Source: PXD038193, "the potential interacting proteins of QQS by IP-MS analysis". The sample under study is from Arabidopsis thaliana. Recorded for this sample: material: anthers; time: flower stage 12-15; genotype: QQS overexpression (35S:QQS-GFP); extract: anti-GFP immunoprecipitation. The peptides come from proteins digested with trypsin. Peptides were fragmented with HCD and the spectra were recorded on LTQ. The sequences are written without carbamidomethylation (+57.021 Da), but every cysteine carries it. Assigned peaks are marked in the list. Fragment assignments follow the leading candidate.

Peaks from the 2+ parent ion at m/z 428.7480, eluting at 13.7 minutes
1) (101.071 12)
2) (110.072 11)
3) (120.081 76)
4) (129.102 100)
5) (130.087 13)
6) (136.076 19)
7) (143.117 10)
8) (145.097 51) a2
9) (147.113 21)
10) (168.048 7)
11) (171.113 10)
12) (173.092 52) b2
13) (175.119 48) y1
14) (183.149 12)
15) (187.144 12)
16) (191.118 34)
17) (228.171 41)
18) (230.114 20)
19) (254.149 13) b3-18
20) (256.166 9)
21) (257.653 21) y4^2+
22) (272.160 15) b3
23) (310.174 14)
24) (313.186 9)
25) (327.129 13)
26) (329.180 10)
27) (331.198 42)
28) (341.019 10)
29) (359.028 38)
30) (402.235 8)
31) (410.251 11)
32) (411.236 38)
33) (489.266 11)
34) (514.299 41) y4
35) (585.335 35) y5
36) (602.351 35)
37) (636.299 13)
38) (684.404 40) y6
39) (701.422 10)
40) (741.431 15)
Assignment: TAVAPLER (confidence 99%)
Mods: none
Formula: C37H65N11O12
Theoretical neutral mass: 855.4814 Da
Precursor error: +0.0 ppm
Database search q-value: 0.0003
Stretches of unproven order: T1-A2, P5-E7